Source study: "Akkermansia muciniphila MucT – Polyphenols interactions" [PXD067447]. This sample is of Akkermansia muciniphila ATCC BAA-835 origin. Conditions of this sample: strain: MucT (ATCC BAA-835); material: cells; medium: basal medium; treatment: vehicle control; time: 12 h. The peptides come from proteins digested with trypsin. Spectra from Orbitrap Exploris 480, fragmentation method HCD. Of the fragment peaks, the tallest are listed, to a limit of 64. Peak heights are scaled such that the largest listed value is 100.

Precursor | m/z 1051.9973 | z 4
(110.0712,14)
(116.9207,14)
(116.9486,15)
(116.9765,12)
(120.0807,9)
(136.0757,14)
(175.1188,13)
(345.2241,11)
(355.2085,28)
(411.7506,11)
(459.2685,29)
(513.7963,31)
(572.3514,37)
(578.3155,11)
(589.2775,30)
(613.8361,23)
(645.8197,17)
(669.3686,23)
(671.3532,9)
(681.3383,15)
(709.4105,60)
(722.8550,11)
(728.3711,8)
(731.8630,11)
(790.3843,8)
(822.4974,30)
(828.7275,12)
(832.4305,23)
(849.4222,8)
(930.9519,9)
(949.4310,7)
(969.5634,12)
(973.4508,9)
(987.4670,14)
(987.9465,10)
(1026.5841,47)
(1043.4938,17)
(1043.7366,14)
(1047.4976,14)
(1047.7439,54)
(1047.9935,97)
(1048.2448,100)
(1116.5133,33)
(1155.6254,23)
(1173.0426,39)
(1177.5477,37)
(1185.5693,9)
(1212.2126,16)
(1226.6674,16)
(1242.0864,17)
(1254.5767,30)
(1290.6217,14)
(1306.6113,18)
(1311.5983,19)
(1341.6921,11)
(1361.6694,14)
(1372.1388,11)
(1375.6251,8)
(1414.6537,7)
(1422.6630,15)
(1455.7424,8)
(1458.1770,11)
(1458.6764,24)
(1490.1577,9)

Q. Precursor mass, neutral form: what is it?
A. With 1.00728 as the proton mass, (m/z − 1.00728) × 4 = 4203.960 Da.

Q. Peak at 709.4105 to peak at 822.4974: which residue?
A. The spacing comes out at 113.0869. That corresponds to leucine or isoleucine (L/I), residue mass 113.0841.

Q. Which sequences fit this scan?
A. RSPQSLYSEEIATMEGGHEELYNQNDAEGFIHLNGLR
Posterior probability: 0.99

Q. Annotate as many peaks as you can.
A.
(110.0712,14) [immonium H]
(116.9207,14) [?]
(116.9486,15) [?]
(116.9765,12) [?]
(120.0807,9) [immonium F]
(136.0757,14) [immonium Y]
(175.1188,13) [y1]
(345.2241,11) [y3]
(355.2085,28) [y6^2]
(411.7506,11) [y7^2]
(459.2685,29) [y4]
(513.7963,31) [y9^2]
(572.3514,37) [y5]
(578.3155,11) [y10^2]
(589.2775,30) [b10^2]
(613.8361,23) [y11^2]
(645.8197,17) [b11^2]
(669.3686,23) [b6]
(671.3532,9) [y12^2]
(681.3383,15) [b12^2]
(709.4105,60) [y6]
(722.8550,11) [b13-18^2]
(728.3711,8) [y13^2]
(731.8630,11) [b13^2]
(790.3843,8) [y20^3]
(822.4974,30) [y7]
(828.7275,12) [?]
(832.4305,23) [b7]
(849.4222,8) [y15^2]
(930.9519,9) [y16^2]
(949.4310,7) [?]
(969.5634,12) [y8]
(973.4508,9) [?]
(987.4670,14) [?]
(987.9465,10) [?]
(1026.5841,47) [y9]
(1043.4938,17) [y18-17^2]
(1043.7366,14) [?]
(1047.4976,14) [parent-18^4]
(1047.7439,54) [parent-17^4]
(1047.9935,97) [parent-17^4+i]
(1048.2448,100) [parent-17^4+2i]
(1116.5133,33) [?]
(1155.6254,23) [y10]
(1173.0426,39) [b21^2]
(1177.5477,37) [b10]
(1185.5693,9) [?]
(1212.2126,16) [?]
(1226.6674,16) [y11]
(1242.0864,17) [y22^2]
(1254.5767,30) [b22^2]
(1290.6217,14) [b11]
(1306.6113,18) [y23^2]
(1311.5983,19) [b23^2]
(1341.6921,11) [y12]
(1361.6694,14) [b12]
(1372.1388,11) [y24^2]
(1375.6251,8) [b24^2]
(1414.6537,7) [?]
(1422.6630,15) [y25^2]
(1455.7424,8) [y13]
(1458.1770,11) [y26^2]
(1458.6764,24) [y26^2+i]
(1490.1577,9) [b26^2]

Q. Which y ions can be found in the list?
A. y1, y3, y4, y5, y6, y7, y8, y9, y10, y11, y12, y13, y15, y16, y20, y22, y23, y24, y25 and y26.